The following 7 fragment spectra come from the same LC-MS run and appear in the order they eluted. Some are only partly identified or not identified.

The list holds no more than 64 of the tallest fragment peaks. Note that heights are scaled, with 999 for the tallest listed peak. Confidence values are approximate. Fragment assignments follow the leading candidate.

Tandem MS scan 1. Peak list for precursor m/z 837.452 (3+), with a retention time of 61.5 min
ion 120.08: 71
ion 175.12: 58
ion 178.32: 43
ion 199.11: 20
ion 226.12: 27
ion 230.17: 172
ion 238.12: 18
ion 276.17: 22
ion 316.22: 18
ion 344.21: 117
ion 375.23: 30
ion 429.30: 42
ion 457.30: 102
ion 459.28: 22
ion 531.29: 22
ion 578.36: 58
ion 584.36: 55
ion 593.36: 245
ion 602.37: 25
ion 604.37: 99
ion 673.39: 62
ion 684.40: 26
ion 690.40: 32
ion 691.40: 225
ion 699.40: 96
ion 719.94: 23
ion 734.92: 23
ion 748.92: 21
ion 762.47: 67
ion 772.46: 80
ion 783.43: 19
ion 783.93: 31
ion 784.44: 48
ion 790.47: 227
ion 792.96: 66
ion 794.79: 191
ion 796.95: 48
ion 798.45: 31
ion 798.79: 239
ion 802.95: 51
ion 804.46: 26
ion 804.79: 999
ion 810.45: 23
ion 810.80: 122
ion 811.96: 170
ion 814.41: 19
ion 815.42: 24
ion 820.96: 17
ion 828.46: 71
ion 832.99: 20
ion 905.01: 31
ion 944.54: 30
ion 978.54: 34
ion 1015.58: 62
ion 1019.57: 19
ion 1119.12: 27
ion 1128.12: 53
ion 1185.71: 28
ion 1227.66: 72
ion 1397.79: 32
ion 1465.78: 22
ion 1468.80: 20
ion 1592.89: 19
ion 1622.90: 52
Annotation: 175.12 is y1 | 276.17 is y2 | 375.23 is y3 | 344.21 is b1 | 457.30 is b2 | 604.37 is b3 | 691.40 is b4 | 790.47 is b5 | 944.54 is b7 | 1015.58 is b8 | 1227.66 is b10 | 792.96 is b11 2+ | 531.29 is y5-H3PO4 | 828.46 is y8-H3PO4 | 1185.71 is y9-H3PO4 | 593.36 is y9-H3PO4 2+ | 1397.79 is y11-H3PO4 | 699.40 is y11-H3PO4 2+ | 734.92 is y12-H3PO4 2+ | 1622.90 is y14-H3PO4 | 811.96 is y14-H3PO4 2+ | 905.01 is y16-H3PO4 2+ | 978.54 is y17-H3PO4 2+ | 673.39 is b4-H2O | 772.46 is b5-H2O | 1019.57 is b16-H3PO4 2+ | 316.22 is a1 | 429.30 is a2 | 762.47 is a5 | 804.79 is precursor-H3PO4 3+ | 199.11 is PT internal | 226.12 is PGA internal | 120.08 is immonium F | 230.17 is whole tag
Ranked matches: {"[TMT6plex]-NLFSVPGAPDK[TMT6plex]PTVS[Phospho]SVTR": "tentative, 45%", "[TMT6plex]-NLFSVPGAPDK[TMT6plex]PTVSS[Phospho]VTR": "tentative, 45%", "[TMT6plex]-NLFSVPGAPDK[TMT6plex]PT[Phospho]VSSVTR": "speculative, 10%"}
These differ only in where the modification sits.

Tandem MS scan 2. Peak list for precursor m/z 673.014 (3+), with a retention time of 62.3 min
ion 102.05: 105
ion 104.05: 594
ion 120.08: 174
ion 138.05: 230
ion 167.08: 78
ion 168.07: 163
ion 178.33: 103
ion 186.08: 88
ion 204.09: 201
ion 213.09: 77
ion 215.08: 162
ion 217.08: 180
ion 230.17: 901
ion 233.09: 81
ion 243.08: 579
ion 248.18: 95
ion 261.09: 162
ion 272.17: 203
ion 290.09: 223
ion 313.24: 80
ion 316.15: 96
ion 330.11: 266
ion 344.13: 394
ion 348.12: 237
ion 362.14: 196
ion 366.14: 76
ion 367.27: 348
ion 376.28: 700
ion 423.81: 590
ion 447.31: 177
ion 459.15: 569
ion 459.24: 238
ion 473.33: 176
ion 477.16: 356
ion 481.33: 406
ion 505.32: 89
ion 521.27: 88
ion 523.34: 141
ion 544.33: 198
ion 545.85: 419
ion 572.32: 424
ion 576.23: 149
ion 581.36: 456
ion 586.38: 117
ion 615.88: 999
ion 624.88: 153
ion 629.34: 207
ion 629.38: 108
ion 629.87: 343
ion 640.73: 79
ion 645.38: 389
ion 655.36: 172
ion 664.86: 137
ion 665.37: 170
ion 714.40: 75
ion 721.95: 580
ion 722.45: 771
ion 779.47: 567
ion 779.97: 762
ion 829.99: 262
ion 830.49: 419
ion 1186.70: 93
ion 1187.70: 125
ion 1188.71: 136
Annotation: 376.28 is y1 | 367.27 is y2 2+ | 423.81 is y3 2+ | 481.33 is y4 2+ | 545.85 is y5 2+ | 581.36 is y6 2+ | 664.86 is y7 2+ | 261.09 is b2 | 362.14 is b3 | 477.16 is b4 | 576.23 is b5 | 615.88 is y7-H3PO4 2+ | 721.95 is y9-H3PO4 2+ | 779.47 is y10-H3PO4 2+ | 829.99 is y11-H3PO4 2+ | 243.08 is b2-H2O | 344.13 is b3-H2O | 459.15 is b4-H2O | 102.05 is a1 | 233.09 is a2 | 217.08 is TD internal | 316.15 is TDV internal | 330.11 is MTD-H2O internal | 348.12 is MTD internal | 104.05 is immonium M | 230.17 is whole tag | 665.37 is y7 2+ isotope | 722.45 is y9-H3PO4 2+ isotope | 779.97 is y10-H3PO4 2+ isotope | 830.49 is y11-H3PO4 2+ isotope
Ranked matches: {"[Acetyl]-SMTDVLS[Phospho]AEDIK[TMT6plex]K[TMT6plex]": "firm, 99%"}
Monoisotopic mass: 2016.0256 Da

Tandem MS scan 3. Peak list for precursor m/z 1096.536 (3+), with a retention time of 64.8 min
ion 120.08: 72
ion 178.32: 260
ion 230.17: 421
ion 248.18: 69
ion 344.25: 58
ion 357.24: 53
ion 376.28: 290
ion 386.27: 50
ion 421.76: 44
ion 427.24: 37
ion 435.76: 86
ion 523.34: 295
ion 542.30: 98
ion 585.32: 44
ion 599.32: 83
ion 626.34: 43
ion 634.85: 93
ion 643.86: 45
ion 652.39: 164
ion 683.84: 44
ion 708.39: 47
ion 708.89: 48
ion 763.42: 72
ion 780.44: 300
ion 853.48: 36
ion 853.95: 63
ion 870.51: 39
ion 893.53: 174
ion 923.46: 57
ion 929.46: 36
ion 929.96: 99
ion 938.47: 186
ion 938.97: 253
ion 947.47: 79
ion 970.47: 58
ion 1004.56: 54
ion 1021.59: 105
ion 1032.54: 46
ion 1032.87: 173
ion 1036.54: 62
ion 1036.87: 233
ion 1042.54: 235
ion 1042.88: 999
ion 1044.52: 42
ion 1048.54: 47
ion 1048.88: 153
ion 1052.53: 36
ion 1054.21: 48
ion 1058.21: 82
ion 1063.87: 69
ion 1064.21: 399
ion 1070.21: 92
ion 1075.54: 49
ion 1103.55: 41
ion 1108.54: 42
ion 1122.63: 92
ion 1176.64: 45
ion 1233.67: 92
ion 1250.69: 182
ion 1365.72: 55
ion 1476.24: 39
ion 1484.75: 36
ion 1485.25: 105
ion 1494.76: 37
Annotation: 376.28 is y1 | 523.34 is y2 | 652.39 is y3 | 780.44 is y4 | 893.53 is y5 | 1021.59 is y6 | 1122.63 is y7 | 1250.69 is y8 | 1365.72 is y9 | 947.47 is y13 2+ | 386.27 is b1 | 870.51 is b6 | 435.76 is b6 2+ | 763.42 is y4-NH3 | 1004.56 is y6-NH3 | 1233.67 is y8-NH3 | 938.47 is y13-H2O 2+ | 853.48 is b6-NH3 | 427.24 is b6-NH3 2+ | 542.30 is b9-H3PO4 2+ | 599.32 is b10-H3PO4 2+ | 970.47 is b16-H3PO4 2+ | 1063.87 is precursor-H3PO4 3+ | 120.08 is immonium F | 230.17 is whole tag | 938.97 is y13-H2O 2+ isotope
Ranked matches: {"[TMT6plex]-RRAGAEGSS[Phospho]NVFSM[Oxidation]FDQTQIQEFK[TMT6plex]": "tentative, 55%", "[TMT6plex]-RRAGAEGS[Phospho]SNVFSM[Oxidation]FDQTQIQEFK[TMT6plex]": "tentative, 45%"}
These differ only in where the modification sits.

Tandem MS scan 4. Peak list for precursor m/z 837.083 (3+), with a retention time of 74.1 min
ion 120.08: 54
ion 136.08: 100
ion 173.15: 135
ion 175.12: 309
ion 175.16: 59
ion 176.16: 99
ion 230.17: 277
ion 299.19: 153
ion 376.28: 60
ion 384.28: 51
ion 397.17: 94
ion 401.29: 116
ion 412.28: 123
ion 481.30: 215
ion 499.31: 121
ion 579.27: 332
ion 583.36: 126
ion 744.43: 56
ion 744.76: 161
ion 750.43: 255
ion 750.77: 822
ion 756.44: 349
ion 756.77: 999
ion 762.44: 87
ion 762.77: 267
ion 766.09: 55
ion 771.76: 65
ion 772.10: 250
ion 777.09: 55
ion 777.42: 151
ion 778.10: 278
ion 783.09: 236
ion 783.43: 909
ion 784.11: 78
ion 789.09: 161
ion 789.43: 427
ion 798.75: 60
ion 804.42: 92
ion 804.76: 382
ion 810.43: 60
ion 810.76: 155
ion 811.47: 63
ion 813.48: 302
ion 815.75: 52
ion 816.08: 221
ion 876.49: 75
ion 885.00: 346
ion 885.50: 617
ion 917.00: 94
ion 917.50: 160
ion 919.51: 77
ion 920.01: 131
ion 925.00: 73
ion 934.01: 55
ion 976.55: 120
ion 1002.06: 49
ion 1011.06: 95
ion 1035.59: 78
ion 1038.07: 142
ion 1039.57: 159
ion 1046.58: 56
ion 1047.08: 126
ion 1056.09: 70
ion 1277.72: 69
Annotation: 175.12 is y1 | 401.29 is y3 | 813.48 is y7 | 917.00 is y15 2+ | 397.17 is b1 | 885.00 is y15-CH4SO 2+ | 412.28 is b2-H3PO4 | 579.27 is b3-H3PO4 | 804.42 is precursor-H3PO4 3+ | 815.75 is precursor-CH4SO 3+ | 136.08 is immonium Y | 230.17 is whole tag | 885.50 is y15-CH4SO 2+ isotope | 917.50 is y15 2+ isotope
Ranked matches: {"[TMT6plex]-S[Phospho]LS[Phospho]PTYIELM[Oxidation]RPVSELIR": "tentative, 55%", "[TMT6plex]-S[Phospho]LSPTY[Phospho]IELM[Oxidation]RPVSELIR": "speculative, 30%", "[TMT6plex]-S[Phospho]LSPT[Phospho]YIELM[Oxidation]RPVSELIR": "speculative, 5%"}
These differ only in where the modification sits.

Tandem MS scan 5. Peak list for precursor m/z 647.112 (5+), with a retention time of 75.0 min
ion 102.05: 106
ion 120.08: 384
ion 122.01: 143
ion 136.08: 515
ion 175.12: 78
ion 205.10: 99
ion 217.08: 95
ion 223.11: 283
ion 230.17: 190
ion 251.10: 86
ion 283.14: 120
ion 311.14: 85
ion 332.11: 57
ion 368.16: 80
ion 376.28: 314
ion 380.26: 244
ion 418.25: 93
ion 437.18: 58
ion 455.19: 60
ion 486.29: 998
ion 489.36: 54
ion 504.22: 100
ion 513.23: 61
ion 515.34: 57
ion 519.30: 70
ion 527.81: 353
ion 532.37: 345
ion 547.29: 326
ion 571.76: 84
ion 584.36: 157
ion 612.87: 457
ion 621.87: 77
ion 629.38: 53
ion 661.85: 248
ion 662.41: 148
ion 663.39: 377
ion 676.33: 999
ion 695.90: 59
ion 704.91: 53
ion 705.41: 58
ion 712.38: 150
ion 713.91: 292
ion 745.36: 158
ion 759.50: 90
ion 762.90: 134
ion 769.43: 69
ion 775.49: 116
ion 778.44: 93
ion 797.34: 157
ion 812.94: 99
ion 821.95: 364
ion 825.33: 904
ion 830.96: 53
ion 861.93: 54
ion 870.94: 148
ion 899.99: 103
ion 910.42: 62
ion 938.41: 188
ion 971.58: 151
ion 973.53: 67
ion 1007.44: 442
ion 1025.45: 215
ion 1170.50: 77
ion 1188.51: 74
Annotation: 175.12 is y1 | 759.50 is y4 | 380.26 is y4 2+ | 971.58 is y6 | 486.29 is y6 2+ | 661.85 is y9 2+ | 712.38 is y10 2+ | 762.90 is y11 2+ | 870.94 is y13 2+ | 418.25 is b2 | 547.29 is b3 | 676.33 is b4 | 825.33 is b5 | 938.41 is b6 | 1025.45 is b7 | 1188.51 is b8 | 527.81 is y7-H3PO4 2+ | 584.36 is y8-H3PO4 2+ | 612.87 is y9-H3PO4 2+ | 663.39 is y10-H3PO4 2+ | 713.91 is y11-H3PO4 2+ | 778.44 is y12-H3PO4 2+ | 821.95 is y13-H3PO4 2+ | 861.93 is y13-H2O 2+ | 899.99 is y15-H3PO4 2+ | 973.53 is y16-H3PO4 2+ | 1007.44 is b7-H2O | 1170.50 is b8-H2O | 519.30 is a3 | 797.34 is a5 | 910.42 is a6 | 205.10 is FG internal | 217.08 is SE internal | 223.11 is SY-CO internal | 251.10 is SY internal | 283.14 is YF-CO internal | 311.14 is YF internal | 368.16 is YFG internal | 455.19 is SYFG internal | 102.05 is immonium E | 120.08 is immonium F | 136.08 is immonium Y | 230.17 is whole tag
Ranked matches: {"[TMT6plex]-STEEC[Methylthio]LSYFGVSETTGLT[Phospho]PDQVK[TMT6plex]R": "firm, 99%"}
Monoisotopic mass: 3230.5282 Da

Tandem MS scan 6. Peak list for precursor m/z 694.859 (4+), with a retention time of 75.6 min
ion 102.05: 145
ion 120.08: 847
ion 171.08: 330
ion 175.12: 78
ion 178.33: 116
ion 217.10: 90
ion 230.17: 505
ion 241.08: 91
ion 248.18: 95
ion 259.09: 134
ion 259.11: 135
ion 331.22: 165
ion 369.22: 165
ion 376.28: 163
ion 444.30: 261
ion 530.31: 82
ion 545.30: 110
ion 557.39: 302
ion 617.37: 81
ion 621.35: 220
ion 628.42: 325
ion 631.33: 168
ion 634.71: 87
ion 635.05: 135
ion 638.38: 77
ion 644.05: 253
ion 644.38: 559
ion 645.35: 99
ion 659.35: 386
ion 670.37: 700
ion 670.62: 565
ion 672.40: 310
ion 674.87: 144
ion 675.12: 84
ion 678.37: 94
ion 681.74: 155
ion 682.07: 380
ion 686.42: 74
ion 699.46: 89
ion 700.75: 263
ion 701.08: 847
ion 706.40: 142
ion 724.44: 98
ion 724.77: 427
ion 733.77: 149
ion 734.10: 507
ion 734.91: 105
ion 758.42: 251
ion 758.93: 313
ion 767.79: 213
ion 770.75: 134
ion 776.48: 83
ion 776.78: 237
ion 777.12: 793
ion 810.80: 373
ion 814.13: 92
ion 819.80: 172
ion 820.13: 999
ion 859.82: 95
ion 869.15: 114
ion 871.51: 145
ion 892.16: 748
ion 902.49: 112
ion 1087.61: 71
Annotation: 175.12 is y1 | 369.22 is y3 | 621.35 is b8 2+ | 706.40 is b10 2+ | 902.49 is b14 2+ | 670.37 is precursor-H3PO4 4+ | 102.05 is immonium E | 120.08 is immonium F | 230.17 is whole tag | 670.62 is precursor-H3PO4 4+ isotope
Ranked matches: {"[TMT6plex]-LRLEEELELGFSASPPSRS[Phospho]PPR": "tentative, 40%", "[TMT6plex]-LRLEEELELGFSASPPS[Phospho]RSPPR": "speculative, 10%", "[TMT6plex]-LRLEEELELGFSAS[Phospho]PPSRSPPR": "speculative, 5%"}
These differ only in where the modification sits.

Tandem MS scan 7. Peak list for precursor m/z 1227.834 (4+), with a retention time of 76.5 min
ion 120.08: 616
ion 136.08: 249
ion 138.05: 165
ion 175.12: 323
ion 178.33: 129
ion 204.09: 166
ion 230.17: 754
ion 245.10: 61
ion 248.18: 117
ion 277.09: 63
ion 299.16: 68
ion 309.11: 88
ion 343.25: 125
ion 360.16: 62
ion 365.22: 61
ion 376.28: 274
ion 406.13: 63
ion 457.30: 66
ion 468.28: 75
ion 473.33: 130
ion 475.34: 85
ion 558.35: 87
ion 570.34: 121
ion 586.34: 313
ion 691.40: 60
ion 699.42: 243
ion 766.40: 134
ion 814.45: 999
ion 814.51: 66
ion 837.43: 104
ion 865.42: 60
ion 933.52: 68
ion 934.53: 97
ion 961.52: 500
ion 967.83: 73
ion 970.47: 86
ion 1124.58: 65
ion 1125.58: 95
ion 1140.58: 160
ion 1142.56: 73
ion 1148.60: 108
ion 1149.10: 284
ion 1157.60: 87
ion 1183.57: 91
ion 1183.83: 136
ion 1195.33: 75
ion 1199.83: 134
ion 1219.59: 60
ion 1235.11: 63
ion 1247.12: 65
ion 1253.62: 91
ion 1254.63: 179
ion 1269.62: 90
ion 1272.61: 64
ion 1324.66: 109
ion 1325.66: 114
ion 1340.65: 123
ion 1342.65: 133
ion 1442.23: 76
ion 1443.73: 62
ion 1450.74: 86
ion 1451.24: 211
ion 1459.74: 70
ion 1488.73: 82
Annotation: 175.12 is y1 | 468.28 is y3 | 299.16 is y4 2+ | 343.25 is b1 | 457.30 is b2 | 586.34 is b3 | 699.42 is b4 | 814.45 is b5 | 961.52 is b6 | 1124.58 is b7 | 1253.62 is b8 | 1324.66 is b9 | 1140.58 is y9-H3PO4 | 1148.60 is y17-H3PO4 2+ | 1254.63 is y19-H3PO4 2+ | 558.35 is a3 | 933.52 is a6 | 570.34 is PDK[TMT6plex] internal | 120.08 is immonium F | 136.08 is immonium Y | 230.17 is whole tag | 1149.10 is y17-H3PO4 2+ isotope | 1325.66 is b9 isotope
Ranked matches: {"[TMT6plex]-LNEIDFYEAFMEEPMTIPDK[TMT6plex]PNSEEEIVS[Phospho]FVEEHRR": "tentative, 55%", "[TMT6plex]-LNEIDFYEAFMEEPMTIPDK[TMT6plex]PNS[Phospho]EEEIVSFVEEHRR": "speculative, 30%"}
These differ only in where the modification sits.

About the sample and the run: The sample was sourced from Mus musculus. Proteolytic enzyme: trypsin. Note that the instrument was Orbitrap Fusion Lumos.